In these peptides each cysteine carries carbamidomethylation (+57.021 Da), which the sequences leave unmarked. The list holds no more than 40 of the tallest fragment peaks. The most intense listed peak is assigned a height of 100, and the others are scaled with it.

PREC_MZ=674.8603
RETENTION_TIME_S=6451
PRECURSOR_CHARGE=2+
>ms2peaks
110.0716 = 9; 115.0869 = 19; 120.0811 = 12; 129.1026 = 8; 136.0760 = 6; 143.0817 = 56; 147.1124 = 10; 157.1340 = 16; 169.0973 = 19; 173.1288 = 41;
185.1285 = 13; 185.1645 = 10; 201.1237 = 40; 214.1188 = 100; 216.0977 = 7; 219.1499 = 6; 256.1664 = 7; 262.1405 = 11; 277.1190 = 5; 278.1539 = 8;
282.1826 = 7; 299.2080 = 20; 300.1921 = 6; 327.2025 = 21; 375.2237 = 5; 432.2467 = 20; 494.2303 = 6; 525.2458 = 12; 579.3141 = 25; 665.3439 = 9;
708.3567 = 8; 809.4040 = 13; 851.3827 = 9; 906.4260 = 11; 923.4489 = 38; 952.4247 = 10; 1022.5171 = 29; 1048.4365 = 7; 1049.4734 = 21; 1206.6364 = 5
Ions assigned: 115.0869 = a2 | 120.0811 = Imm-F | 129.1026 = y1-18 | 143.0817 = b2 | 147.1124 = y1 | 157.1340 = internal AL-28 | 185.1285 = internal AL | 214.1188 = b3 | 216.0977 = internal NT | 256.1664 = internal AAL | 262.1405 = y2 | 277.1190 = internal EF | 299.2080 = a4 | 327.2025 = b4 | 375.2237 = y3 | 432.2467 = y4 | 579.3141 = y5 | 708.3567 = y6 | 809.4040 = y7 | 906.4260 = y8-17 | 923.4489 = y8 | 1022.5171 = y9 | 1206.6364 = y11
Top candidate: AAALVNTEFGLDK (99%)
PTMs: none
Chemical formula: C60H97N15O20
Calculated monoisotopic mass: 1347.7034 Da
Precursor error: +1.9 ppm
Intensity explained: 67%
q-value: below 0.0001
Observed mass: 1347.706 Da

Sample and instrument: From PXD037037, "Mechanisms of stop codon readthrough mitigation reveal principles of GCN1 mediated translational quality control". The study covers Caenorhabditis elegans and Homo sapiens. Proteolytic enzyme: trypsin. For these measurements the instrument was Q Exactive HF and fragmentation was done by HCD.